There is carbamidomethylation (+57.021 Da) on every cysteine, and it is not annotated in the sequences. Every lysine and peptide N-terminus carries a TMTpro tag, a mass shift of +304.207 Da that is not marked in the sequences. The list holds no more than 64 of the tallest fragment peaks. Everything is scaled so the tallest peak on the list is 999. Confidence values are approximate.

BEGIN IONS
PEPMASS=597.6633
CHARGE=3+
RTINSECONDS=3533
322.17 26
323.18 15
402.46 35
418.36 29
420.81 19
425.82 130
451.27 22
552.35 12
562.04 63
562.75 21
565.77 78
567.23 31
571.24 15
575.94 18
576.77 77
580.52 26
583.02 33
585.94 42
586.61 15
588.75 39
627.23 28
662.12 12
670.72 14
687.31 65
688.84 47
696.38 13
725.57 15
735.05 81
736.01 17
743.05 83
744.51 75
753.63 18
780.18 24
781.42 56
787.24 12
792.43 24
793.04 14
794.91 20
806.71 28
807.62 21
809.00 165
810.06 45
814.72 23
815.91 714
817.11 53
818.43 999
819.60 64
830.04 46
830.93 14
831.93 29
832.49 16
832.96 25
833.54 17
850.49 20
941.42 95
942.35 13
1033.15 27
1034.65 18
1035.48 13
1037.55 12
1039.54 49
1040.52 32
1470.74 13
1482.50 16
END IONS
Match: LFCTDKNER [0.99]
Modifications: only the fixed ones | Monoisotopic mass: 1789.9642 Da | Error: +2.2 ppm | From protein: Protein argonaute-2 (Ago2, Q8CJG0) | Position in protein: 716-724 | Measured neutral mass: 1789.968 Da | Stretches of unproven order: L1-D5, K6-N7
Identified fragments:
ion	m/z
y4	850.49
y4++	425.82
b5	941.42
b7++	744.51
b8++	809.00
b5 isotope	942.35

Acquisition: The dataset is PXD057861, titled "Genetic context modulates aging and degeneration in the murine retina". Species of origin: Mus musculus. Sample details: material: retina; mixed conditions: nine mouse strains at 4, 12 and 18 months, both sexes, plus pooled carrier channel. Enzymatic digestion was performed using trypsin. Recorded with CID fragmentation (instrument: Orbitrap Eclipse). Expect fragment mass errors of up to 0.5 m/z.